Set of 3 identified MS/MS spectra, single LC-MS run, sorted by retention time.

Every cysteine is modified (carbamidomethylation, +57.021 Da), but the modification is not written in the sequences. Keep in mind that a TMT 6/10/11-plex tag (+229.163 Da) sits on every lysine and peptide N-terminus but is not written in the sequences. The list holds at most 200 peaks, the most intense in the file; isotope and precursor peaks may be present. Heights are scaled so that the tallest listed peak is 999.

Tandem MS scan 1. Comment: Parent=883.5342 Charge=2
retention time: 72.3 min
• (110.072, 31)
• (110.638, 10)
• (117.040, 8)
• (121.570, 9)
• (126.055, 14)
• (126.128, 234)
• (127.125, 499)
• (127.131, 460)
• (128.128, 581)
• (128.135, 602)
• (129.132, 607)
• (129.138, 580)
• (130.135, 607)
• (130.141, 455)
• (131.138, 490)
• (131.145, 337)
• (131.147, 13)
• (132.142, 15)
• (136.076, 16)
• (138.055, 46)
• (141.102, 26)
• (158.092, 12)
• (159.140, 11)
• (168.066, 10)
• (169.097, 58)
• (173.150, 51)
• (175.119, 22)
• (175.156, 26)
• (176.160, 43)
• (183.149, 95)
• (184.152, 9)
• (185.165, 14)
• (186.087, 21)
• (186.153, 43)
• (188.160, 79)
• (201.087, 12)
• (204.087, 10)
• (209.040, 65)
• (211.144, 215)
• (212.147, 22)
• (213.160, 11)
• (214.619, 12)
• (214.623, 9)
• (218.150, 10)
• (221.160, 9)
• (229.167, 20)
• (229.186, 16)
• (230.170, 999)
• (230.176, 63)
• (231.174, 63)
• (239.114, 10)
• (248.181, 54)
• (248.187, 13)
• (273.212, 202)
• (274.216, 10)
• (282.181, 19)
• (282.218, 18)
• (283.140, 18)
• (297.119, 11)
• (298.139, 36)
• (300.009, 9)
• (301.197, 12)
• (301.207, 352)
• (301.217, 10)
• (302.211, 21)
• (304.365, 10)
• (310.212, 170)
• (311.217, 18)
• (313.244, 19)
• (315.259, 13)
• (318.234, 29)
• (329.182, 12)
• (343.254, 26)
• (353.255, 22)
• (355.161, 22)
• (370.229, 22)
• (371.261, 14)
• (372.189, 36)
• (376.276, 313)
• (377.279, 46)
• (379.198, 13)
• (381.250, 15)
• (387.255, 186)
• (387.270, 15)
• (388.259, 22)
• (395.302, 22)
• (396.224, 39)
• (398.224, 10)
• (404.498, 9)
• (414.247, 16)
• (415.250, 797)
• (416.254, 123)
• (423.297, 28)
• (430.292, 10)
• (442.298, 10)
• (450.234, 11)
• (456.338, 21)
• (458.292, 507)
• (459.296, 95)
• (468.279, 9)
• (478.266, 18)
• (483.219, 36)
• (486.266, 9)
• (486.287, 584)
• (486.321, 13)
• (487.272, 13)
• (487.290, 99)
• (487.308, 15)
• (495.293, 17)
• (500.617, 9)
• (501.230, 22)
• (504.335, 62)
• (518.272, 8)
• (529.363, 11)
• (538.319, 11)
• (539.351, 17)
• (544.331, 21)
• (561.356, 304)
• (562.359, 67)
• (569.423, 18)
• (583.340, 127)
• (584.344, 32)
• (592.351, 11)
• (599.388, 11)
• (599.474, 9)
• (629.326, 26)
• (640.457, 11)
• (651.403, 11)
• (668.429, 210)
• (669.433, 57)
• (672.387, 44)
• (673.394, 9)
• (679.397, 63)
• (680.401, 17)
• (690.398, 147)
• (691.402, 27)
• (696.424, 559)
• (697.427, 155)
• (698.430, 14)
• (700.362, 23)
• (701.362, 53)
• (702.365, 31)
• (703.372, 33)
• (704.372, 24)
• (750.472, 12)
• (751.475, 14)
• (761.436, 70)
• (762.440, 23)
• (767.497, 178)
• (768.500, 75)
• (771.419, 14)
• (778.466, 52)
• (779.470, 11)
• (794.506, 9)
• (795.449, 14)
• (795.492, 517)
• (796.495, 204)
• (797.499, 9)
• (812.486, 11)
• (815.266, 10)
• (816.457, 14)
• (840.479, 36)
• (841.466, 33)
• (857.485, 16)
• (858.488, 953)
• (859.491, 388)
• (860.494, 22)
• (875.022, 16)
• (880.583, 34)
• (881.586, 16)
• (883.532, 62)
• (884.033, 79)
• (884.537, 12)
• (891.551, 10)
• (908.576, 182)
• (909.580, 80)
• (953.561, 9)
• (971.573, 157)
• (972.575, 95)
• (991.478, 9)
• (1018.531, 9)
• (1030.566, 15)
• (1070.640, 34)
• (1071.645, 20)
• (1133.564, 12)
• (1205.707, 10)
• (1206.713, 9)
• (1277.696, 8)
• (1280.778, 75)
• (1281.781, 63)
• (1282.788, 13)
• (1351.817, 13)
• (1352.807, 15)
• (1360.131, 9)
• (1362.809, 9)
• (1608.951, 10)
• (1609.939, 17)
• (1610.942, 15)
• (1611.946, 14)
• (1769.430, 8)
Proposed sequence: ANAPLVIPAEGQK - 0.99
Annotation: y1 = 376.276; y2 = 504.335; y3 = 561.356; y4 = 690.398; y5 = 761.436; y6 = 858.488; y7 = 971.573; y8 = 1070.640; y10 = 1280.778; y11 = 1351.817; b1 = 301.207; b2 = 415.250; b3 = 486.287; b4 = 583.340; b5 = 696.424; b6 = 795.492; b7 = 908.576; b10 = 1205.707; y2-H2O = 486.321; y2-NH3 = 487.308; y3-NH3 = 544.331; y4-H2O = 672.387; y6-H2O = 840.479; y6-NH3 = 841.466; y7-H2O = 953.561; b2-NH3 = 398.224; b3-H2O = 468.279; b5-NH3 = 679.397; b6-NH3 = 778.466; b7-NH3 = 891.551; a1 = 273.212; a2 = 387.255; a3 = 458.292; a5 = 668.429; a6 = 767.497; a7 = 880.583; parent-NH3++ = 875.022; parent++ = 883.532; internal AP-CO = 141.102; internal NA-CO = 158.092; internal AP = 169.097; internal PL-CO = 183.149; internal LV-CO = 185.165; internal NA = 186.087; internal AE = 201.087; internal PL = 211.144; internal LV = 213.160; internal APL = 282.181; internal NAP = 283.140; internal PAE = 298.139; internal PLV = 310.212; internal PAEG = 355.161; internal APLV = 381.250; internal NAPL = 396.224; internal PLVI = 423.297; internal PAEGQ = 483.219; intact tag = 230.170; reporter = 126.128; reporter = 127.125; reporter = 127.131; reporter = 128.128; reporter = 128.135; reporter = 129.132; reporter = 129.138; reporter = 130.135; reporter = 130.141; reporter = 131.138; reporter = 131.145; reporter = 131.147; reporter isotope = 132.142; internal PL-CO isotope = 184.152; internal PL isotope = 212.147; intact tag isotope = 231.174; a1 isotope = 274.216; b1 isotope = 302.211; internal PLV isotope = 311.217; y1 isotope = 377.279; a2 isotope = 388.259; b2 isotope = 416.254; a3 isotope = 459.296; b3 isotope = 487.290; y3 isotope = 562.359; b4 isotope = 584.344; a5 isotope = 669.433; y4-H2O isotope = 673.394; b5-NH3 isotope = 680.401; y4 isotope = 691.402; b5 isotope = 697.427; b5 2nd isotope = 698.430; y5 isotope = 762.440; a6 isotope = 768.500; b6-NH3 isotope = 779.470; b6 isotope = 796.495; b6 2nd isotope = 797.499; y6 isotope = 859.491; y6 2nd isotope = 860.494; a7 isotope = 881.586; parent++ isotope = 884.033; parent++ 2nd isotope = 884.537; b7 isotope = 909.580; y7 isotope = 972.575; y8 isotope = 1071.645; b10 isotope = 1206.713; y10 isotope = 1281.781; y10 2nd isotope = 1282.788

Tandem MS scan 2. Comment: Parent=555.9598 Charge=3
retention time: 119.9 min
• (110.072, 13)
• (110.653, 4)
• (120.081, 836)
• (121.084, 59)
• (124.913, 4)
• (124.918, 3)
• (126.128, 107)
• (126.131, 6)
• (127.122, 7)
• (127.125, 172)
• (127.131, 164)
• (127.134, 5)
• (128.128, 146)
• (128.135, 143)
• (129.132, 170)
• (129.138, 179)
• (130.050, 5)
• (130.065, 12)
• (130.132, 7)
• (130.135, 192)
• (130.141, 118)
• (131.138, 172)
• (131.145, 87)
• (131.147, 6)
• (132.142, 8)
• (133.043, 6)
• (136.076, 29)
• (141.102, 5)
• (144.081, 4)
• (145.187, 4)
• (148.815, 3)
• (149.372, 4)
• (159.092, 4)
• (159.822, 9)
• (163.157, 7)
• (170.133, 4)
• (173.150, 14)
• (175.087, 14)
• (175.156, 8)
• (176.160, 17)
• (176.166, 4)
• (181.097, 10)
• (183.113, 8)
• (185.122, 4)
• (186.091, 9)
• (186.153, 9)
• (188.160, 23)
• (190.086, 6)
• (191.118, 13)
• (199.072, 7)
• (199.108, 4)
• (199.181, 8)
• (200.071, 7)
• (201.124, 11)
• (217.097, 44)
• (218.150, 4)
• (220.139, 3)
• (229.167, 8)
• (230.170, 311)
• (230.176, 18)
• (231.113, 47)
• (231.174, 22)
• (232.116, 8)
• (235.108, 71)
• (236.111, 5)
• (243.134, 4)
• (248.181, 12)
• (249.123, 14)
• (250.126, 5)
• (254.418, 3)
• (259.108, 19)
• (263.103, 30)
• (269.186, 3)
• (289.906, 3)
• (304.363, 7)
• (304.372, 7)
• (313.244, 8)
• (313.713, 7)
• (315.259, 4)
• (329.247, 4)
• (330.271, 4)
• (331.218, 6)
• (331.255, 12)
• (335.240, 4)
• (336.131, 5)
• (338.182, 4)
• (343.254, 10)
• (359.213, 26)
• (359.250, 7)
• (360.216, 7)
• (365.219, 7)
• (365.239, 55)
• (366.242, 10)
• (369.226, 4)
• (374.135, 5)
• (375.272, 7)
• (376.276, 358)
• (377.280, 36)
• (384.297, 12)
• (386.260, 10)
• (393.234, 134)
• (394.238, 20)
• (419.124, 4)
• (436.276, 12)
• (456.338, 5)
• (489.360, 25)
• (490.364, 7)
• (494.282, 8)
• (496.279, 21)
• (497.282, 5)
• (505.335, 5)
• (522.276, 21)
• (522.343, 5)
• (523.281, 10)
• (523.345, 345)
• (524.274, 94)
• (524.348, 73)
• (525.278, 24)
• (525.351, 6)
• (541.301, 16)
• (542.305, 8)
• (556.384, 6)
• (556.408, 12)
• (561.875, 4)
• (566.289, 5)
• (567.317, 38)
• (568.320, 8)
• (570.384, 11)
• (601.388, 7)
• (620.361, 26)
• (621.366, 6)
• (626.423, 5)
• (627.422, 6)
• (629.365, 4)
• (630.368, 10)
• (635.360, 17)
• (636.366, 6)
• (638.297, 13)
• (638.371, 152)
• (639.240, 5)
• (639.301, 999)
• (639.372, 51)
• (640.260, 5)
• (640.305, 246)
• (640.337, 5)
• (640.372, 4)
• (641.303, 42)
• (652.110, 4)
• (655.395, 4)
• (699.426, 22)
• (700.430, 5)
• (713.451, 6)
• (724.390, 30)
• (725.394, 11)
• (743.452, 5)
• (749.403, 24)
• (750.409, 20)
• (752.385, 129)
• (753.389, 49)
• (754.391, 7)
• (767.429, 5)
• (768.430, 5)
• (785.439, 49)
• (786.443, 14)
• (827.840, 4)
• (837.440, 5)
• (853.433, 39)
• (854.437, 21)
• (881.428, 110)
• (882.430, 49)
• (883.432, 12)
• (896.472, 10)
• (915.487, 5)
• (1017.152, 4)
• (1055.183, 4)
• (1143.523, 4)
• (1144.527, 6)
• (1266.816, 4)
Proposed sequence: YMDIEFDFK - 0.99
Annotation: y1 = 376.276; y2 = 523.345; y3 = 638.371; y4 = 785.439; b1 = 393.234; b2 = 524.274; b3 = 639.301; b4 = 752.385; b5 = 881.428; b7 = 1143.523; y1-NH3 = 359.250; y2-H2O = 505.335; y3-H2O = 620.361; y4-H2O = 767.429; y5-H2O = 896.472; a1 = 365.239; a2 = 496.279; a4 = 724.390; a5 = 853.433; internal FD-CO = 235.108; internal IE = 243.134; internal FD = 263.103; F immonium = 120.081; Y immonium = 136.076; intact tag = 230.170; reporter = 126.128; reporter = 126.131; reporter = 127.122; reporter = 127.125; reporter = 127.131; reporter = 127.134; reporter = 128.128; reporter = 128.135; reporter = 129.132; reporter = 129.138; reporter = 130.132; reporter = 130.135; reporter = 130.141; reporter = 131.138; reporter = 131.145; reporter = 131.147; F immonium isotope = 121.084; reporter isotope = 132.142; intact tag isotope = 231.174; internal FD-CO isotope = 236.111; a1 isotope = 366.242; y1 isotope = 377.280; b1 isotope = 394.238; a2 isotope = 497.282; y2 isotope = 524.348; b2 isotope = 525.278; y2 2nd isotope = 525.351; y3-H2O isotope = 621.366; y3 isotope = 639.372; b3 isotope = 640.305; b3 2nd isotope = 641.303; a4 isotope = 725.394; b4 isotope = 753.389; b4 2nd isotope = 754.391; y4 isotope = 786.443; a5 isotope = 854.437; b5 isotope = 882.430; b5 2nd isotope = 883.432; b7 isotope = 1144.527

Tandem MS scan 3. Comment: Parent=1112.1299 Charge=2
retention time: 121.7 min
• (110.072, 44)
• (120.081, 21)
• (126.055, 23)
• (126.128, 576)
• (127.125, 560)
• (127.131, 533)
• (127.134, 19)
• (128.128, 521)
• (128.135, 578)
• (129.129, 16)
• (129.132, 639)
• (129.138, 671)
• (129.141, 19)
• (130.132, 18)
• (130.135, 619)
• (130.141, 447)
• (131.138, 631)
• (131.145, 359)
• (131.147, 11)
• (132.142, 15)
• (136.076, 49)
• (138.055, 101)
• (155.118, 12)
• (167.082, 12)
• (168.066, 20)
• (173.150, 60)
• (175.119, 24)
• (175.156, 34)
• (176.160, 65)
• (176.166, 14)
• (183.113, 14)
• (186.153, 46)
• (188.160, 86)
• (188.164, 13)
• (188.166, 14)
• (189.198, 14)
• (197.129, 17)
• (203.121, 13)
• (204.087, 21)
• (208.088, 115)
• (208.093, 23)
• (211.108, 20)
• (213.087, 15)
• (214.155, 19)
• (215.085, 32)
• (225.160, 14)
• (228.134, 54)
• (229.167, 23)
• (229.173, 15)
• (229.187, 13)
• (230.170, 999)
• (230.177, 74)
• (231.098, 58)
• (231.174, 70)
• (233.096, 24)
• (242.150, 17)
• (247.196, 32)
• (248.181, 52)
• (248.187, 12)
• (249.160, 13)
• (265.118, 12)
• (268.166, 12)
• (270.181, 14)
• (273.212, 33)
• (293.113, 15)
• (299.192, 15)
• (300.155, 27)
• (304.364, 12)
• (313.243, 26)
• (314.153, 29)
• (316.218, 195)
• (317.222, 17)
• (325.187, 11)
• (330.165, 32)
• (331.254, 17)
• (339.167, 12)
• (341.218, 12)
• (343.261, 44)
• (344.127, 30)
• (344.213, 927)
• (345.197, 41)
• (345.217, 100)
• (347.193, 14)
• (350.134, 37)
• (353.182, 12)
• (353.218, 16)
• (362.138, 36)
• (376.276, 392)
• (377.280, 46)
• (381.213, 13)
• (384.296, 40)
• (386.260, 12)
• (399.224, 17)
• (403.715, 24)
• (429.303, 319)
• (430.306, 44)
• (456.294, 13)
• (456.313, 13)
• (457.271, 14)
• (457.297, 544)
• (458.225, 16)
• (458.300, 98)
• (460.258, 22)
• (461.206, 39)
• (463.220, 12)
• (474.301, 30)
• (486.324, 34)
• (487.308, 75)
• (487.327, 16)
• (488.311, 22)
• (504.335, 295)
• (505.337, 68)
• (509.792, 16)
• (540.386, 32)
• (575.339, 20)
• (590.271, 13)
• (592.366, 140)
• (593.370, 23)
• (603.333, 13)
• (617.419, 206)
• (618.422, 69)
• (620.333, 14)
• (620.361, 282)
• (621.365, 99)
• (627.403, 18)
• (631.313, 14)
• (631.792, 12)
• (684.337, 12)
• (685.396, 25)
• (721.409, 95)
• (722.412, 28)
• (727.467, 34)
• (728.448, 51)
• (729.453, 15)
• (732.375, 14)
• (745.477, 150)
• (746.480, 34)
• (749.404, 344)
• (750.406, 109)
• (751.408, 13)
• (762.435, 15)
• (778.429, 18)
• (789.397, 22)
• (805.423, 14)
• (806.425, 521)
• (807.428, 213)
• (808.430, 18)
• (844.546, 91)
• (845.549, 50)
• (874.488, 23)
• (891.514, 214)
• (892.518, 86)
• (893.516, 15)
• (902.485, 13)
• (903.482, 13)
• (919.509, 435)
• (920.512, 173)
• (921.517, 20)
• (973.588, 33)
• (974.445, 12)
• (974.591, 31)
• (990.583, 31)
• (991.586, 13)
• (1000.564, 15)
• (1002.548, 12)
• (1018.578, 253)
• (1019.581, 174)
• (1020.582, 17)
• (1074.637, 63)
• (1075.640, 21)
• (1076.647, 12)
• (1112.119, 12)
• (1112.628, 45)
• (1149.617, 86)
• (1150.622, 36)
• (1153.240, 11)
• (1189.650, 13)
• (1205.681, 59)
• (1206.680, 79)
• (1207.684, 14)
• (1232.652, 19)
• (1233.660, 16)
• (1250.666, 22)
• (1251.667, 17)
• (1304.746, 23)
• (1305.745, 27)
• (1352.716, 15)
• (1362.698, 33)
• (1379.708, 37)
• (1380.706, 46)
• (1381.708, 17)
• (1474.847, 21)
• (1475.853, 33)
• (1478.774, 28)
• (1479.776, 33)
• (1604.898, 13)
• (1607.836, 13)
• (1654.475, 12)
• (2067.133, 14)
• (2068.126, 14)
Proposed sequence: NLYEGLVMTEVQIQK - 0.99
Annotation: y1 = 376.276; y2 = 504.335; y3 = 617.419; y4 = 745.477; y5 = 844.546; y6 = 973.588; y7 = 1074.637; y8 = 1205.681; y9 = 1304.746; y11 = 1474.847; b1 = 344.213; b2 = 457.297; b3 = 620.361; b4 = 749.404; b5 = 806.425; b6 = 919.509; b7 = 1018.578; b8 = 1149.617; b9 = 1250.666; b10 = 1379.708; b11 = 1478.774; y2-H2O = 486.324; y2-NH3 = 487.308; y4-H2O = 727.467; y4-NH3 = 728.448; b4-NH3 = 732.375; b5-NH3 = 789.397; b6-NH3 = 902.485; b7-H2O = 1000.564; b9-H2O = 1232.652; a1 = 316.218; a2 = 429.303; a3 = 592.366; a4 = 721.409; a5 = 778.429; a6 = 891.514; a7 = 990.583; internal TE-H2O = 213.087; internal QI-CO = 214.155; internal MT-H2O = 215.085; internal VQ = 228.134; internal TE = 231.098; internal MT = 233.096; internal QI = 242.150; internal YE-CO = 265.118; internal GLV = 270.181; internal YE = 293.113; internal EGL = 300.155; internal TEV = 330.165; internal VQI = 341.218; internal MTE-H2O = 344.127; internal YEG = 350.134; internal MTE = 362.138; internal EGLV = 399.224; internal TEVQ = 458.225; internal VMTE = 461.206; internal LYEG = 463.220; Y immonium = 136.076; intact tag = 230.170; reporter = 126.128; reporter = 127.125; reporter = 127.131; reporter = 127.134; reporter = 128.128; reporter = 128.135; reporter = 129.129; reporter = 129.132; reporter = 129.138; reporter = 129.141; reporter = 130.132; reporter = 130.135; reporter = 130.141; reporter = 131.138; reporter = 131.145; reporter = 131.147; reporter isotope = 132.142; intact tag isotope = 231.174; a1 isotope = 317.222; b1 isotope = 345.217; y1 isotope = 377.280; a2 isotope = 430.306; b2 isotope = 458.300; y2-H2O isotope = 487.327; y2-NH3 isotope = 488.311; y2 isotope = 505.337; a3 isotope = 593.370; y3 isotope = 618.422; b3 isotope = 621.365; a4 isotope = 722.412; y4-NH3 isotope = 729.453; y4 isotope = 746.480; b4 isotope = 750.406; b4 2nd isotope = 751.408; b5 isotope = 807.428; b5 2nd isotope = 808.430; y5 isotope = 845.549; a6 isotope = 892.518; a6 2nd isotope = 893.516; b6-NH3 isotope = 903.482; b6 isotope = 920.512; b6 2nd isotope = 921.517; y6 isotope = 974.591; a7 isotope = 991.586; b7 isotope = 1019.581; b7 2nd isotope = 1020.582; y7 isotope = 1075.640; y7 2nd isotope = 1076.647; b8 isotope = 1150.622; y8 isotope = 1206.680; y8 2nd isotope = 1207.684; b9-H2O isotope = 1233.660; b9 isotope = 1251.667; y9 isotope = 1305.745; b10 isotope = 1380.706; b10 2nd isotope = 1381.708; y11 isotope = 1475.853; b11 isotope = 1479.776

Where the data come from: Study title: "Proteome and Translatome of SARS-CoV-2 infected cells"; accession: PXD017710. Species sampled: Homo sapiens. The enzyme used for digestion was trypsin. Setup: Q Exactive HF, HCD.